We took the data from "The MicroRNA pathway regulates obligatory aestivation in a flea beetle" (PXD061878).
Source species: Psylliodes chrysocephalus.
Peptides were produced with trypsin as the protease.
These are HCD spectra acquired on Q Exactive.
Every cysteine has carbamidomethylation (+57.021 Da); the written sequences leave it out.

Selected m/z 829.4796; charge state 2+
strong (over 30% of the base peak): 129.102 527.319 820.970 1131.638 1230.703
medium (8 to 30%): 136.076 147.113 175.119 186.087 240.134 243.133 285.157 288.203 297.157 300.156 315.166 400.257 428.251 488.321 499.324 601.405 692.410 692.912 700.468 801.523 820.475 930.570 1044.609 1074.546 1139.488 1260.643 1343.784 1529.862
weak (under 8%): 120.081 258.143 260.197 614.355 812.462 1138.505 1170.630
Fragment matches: 175.12 [y1]; 288.20 [y2]; 488.32 [y4]; 601.41 [y5]; 700.47 [y6]; 801.52 [y7]; 930.57 [y8]; 1044.61 [y9]; 1131.64 [y10]; 1230.70 [y11]; 1343.78 [y12]; 1529.86 [y14]; 315.17 [b3]; 428.25 [b4]; 527.32 [b5]; 614.36 [b6]; 1170.63 [b11]; 297.16 [b3-H2O]; 400.26 [a4]; 499.32 [a5]; 820.48 [precursor-H2O^2+]; 820.97 [precursor-NH3^2+]; 243.13 [internal EL]; 300.16 [internal GEL]
Plausible peptides: {"KGELVSNETVLSILR": "99%"}
Modifications: none; Molecular formula: C72H128N20O24; Bonds covered: 12 of 14; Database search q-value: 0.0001; Protein's organism: Psylliodes chrysocephalus; Precursor neutral mass: 1656.945 Da